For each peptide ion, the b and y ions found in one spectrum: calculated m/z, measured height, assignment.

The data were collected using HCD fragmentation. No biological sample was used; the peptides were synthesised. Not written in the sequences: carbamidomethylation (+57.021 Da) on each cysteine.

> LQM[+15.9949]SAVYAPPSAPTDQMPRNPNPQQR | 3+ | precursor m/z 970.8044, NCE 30
175.119=5.0[y(1)]  242.150=13.0[b(2)]  389.185=6.0[b(3)]  476.217=2.0[b(4)]
528.289=1.0[y(4)]  547.254=8.0[b(5)]  646.323=5.0[b(6)]  683.344=22.0[y(11)(2+)]
739.385=4.0[y(6)]  809.386=2.0[b(7)]  839.908=5.0[y(14)(2+)]  853.427=2.0[y(7)]
875.426=2.0[y(15)(2+)]  880.423=8.0[b(8)]  918.942=2.0[y(16)(2+)]  967.469=7.0[y(17)(2+)]
1015.995=100.0[y(18)(2+)]  1051.513=27.0[y(19)(2+)]  1133.045=36.0[y(20)(2+)]  1135.041=5.0[b(21)(2+)]
1182.579=16.0[y(21)(2+)]  1218.098=4.0[y(22)(2+)]  1261.614=4.0[y(23)(2+)]  1304.618=1.0[b(24)(2+)]
1365.680=6.0[y(11)]

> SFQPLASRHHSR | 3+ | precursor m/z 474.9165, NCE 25
235.108=8.0[b(2)]  363.166=3.0[b(3)]  425.723=2.0[y(7)(2+)]  482.265=2.0[y(8)(2+)]
530.792=100.0[y(9)(2+)]  594.821=38.0[y(10)(2+)]

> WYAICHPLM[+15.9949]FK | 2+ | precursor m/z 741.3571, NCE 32
147.113=22.0[y(1)]  294.181=21.0[y(2)]  350.150=72.0[b(2)]  421.187=90.0[b(3)]
566.786=20.0[y(9)(2+)]  648.317=16.0[y(10)(2+)]  651.353=100.0[y(5)]  788.412=36.0[y(6)]
948.443=42.0[y(7)]  1132.564=56.0[y(9)]

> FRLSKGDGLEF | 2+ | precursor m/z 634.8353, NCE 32
166.086=73.7[y(1)]  295.129=14.5[y(2)]  304.177=23.7[b(2)]  345.208=5.3[b(6)(2+)]
402.722=30.3[b(7)(2+)]  417.261=10.5[b(3)]  431.233=18.4[b(8)(2+)]  487.775=38.2[b(9)(2+)]
504.293=30.3[b(4)]  552.296=100.0[b(10)(2+)]  561.301=44.7[y(10)(2+)]  632.388=54.0[b(5)]
689.409=27.6[b(6)]  765.378=5.3[y(7)]  804.436=80.3[b(7)]  861.458=52.6[b(8)]
965.494=7.9[y(9)]  974.542=76.3[b(9)]  1103.584=26.3[b(10)]  1121.595=7.9[y(10)]

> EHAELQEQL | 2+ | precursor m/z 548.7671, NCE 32
132.102=29.0[y(1)]  260.160=15.0[y(2)]  267.109=42.0[b(2)]  290.640=3.0[b(5)(2+)]
338.146=35.0[b(3)]  354.669=14.0[b(6)(2+)]  389.203=3.0[y(3)]  419.190=33.0[b(7)(2+)]
467.188=77.0[b(4)]  483.220=2.0[b(8)(2+)]  517.262=2.0[y(4)]  580.273=100.0[b(5)]
708.331=86.0[b(6)]  837.374=44.0[b(7)]  965.432=12.0[b(8)]

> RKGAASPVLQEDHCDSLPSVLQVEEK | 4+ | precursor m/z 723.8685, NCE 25
147.113=2.0[y(1)]  276.155=3.0[y(2)]  334.696=3.0[b(7)(2+)]  373.208=2.0[y(6)(2+)]
384.230=5.0[b(8)(2+)]  405.198=2.0[y(3)]  440.772=4.0[b(9)(2+)]  504.266=5.0[y(4)]
504.801=2.0[b(10)(2+)]  514.785=100.0[y(9)(2+)]  555.599=4.0[b(15)(3+)]  571.331=3.0[b(6)]
584.609=16.0[b(16)(3+)]  622.304=2.0[b(17)(3+)]  632.325=12.0[y(5)]  745.409=18.0[y(6)]
767.452=2.0[b(8)]  775.381=1.0[b(14)(2+)]  832.894=5.0[b(15)(2+)]  844.477=7.0[y(7)]
876.410=40.0[b(16)(2+)]  931.509=11.0[y(8)]  932.952=73.0[b(17)(2+)]  1006.965=1.0[y(17)(2+)]
1024.995=4.0[b(19)(2+)]  1028.562=37.0[y(9)]  1063.507=2.0[y(18)(2+)]  1074.529=4.0[b(20)(2+)]

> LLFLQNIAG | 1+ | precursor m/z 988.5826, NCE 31
227.175=65.0[b(2)]  374.244=100.0[b(3)]  487.328=27.0[b(4)]  615.386=18.0[b(5)]
729.429=36.0[b(6)]  842.513=22.0[b(7)]

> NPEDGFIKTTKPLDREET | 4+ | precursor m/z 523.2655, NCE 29
120.066=15.0[y(1)]  212.103=5.0[b(2)]  430.211=70.0[y(7)(2+)]  439.905=10.0[y(11)(3+)]
494.259=10.0[y(8)(2+)]  526.623=7.5[y(13)(3+)]  534.252=5.0[y(4)]  544.783=7.5[y(9)(2+)]
545.630=30.0[y(14)(3+)]  583.972=25.0[y(15)(3+)]  595.307=52.5[y(10)(2+)]  626.986=37.5[y(16)(3+)]
649.279=20.0[y(5)]  659.354=100.0[y(11)(2+)]  715.896=7.5[y(12)(2+)]  762.363=15.0[y(6)]
817.941=7.5[y(14)(2+)]  859.416=55.0[y(7)]  875.455=12.5[y(15)(2+)]  939.976=5.0[y(16)(2+)]
987.511=2.5[y(8)]

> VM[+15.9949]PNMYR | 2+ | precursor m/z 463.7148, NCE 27
175.119=2.0[y(1)]  247.111=19.0[b(2)]  340.663=8.0[y(5)(2+)]  414.181=6.0[y(6)(2+)]
469.223=1.0[y(3)]  583.266=2.0[y(4)]  680.318=100.0[y(5)]  827.354=1.0[y(6)]

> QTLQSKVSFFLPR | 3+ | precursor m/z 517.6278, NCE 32
175.119=13.0[y(1)]  230.114=5.0[b(2)]  266.666=2.0[y(4)(2+)]  272.172=36.0[y(2)]
340.200=4.0[y(5)(2+)]  343.198=7.0[b(3)]  385.256=36.0[y(3)]  471.256=2.0[b(4)]
497.298=7.0[y(8)(2+)]  532.324=83.0[y(4)]  540.814=15.0[y(9)(2+)]  604.843=10.0[y(10)(2+)]
661.385=16.0[y(11)(2+)]  679.393=45.0[y(5)]  711.909=7.0[y(12)(2+)]  766.425=100.0[y(6)]
865.493=36.0[y(7)]  993.588=5.0[y(8)]  1080.620=10.0[y(9)]

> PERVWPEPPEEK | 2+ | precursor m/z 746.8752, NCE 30
147.113=11.4[y(1)]  227.103=2.9[b(2)]  276.155=20.0[y(2)]  383.204=8.6[b(3)]
482.272=5.7[b(4)]  496.253=11.4[b(8)(2+)]  502.251=11.4[y(4)]  599.304=94.3[y(5)]
633.828=2.9[y(10)(2+)]  668.352=22.9[b(5)]  765.404=5.7[b(6)]  825.399=8.6[y(7)]
894.447=100.0[b(7)]  991.500=8.6[b(8)]  1011.478=5.7[y(8)]  1217.595=14.3[b(10)]
1346.638=8.6[b(11)]

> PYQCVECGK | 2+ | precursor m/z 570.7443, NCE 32
147.113=11.0[y(1)]  204.134=21.0[y(2)]  261.123=61.0[b(2)]  364.165=63.0[y(3)]
389.182=29.0[b(3)]  440.686=5.0[y(7)(2+)]  493.208=41.0[y(4)]  522.218=8.0[y(8)(2+)]
549.213=13.0[b(4)]  592.276=32.0[y(5)]  648.281=5.0[b(5)]  752.307=100.0[y(6)]
777.324=7.0[b(6)]  880.365=93.0[y(7)]  1043.428=91.0[y(8)]

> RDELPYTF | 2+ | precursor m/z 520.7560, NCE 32
166.086=57.0[y(1)]  257.635=2.0[b(4)(2+)]  267.134=39.0[y(2)]  272.135=4.0[b(2)]
306.161=7.0[b(5)(2+)]  401.178=29.0[b(3)]  438.217=6.0[b(7)(2+)]  514.262=100.0[b(4)]
527.250=3.0[y(4)]  611.315=6.0[b(5)]  774.378=77.0[b(6)]  875.426=22.0[b(7)]

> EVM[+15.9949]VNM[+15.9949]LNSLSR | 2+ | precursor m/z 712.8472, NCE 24
175.119=12.5[y(1)]  229.118=11.1[b(2)]  262.151=43.1[y(2)]  375.235=15.3[y(3)]
376.154=43.1[b(3)]  462.267=37.5[y(4)]  475.222=9.7[b(4)]  475.740=6.9[y(8)(2+)]
525.274=5.6[y(9)(2+)]  576.310=51.4[y(5)]  589.265=2.8[b(5)]  598.792=93.1[y(10)(2+)]
648.326=6.9[y(11)(2+)]  689.394=41.7[y(6)]  736.300=5.6[b(6)]  836.429=29.2[y(7)]
849.384=2.8[b(7)]  950.472=100.0[y(8)]  1049.541=41.7[y(9)]  1196.576=11.1[y(10)]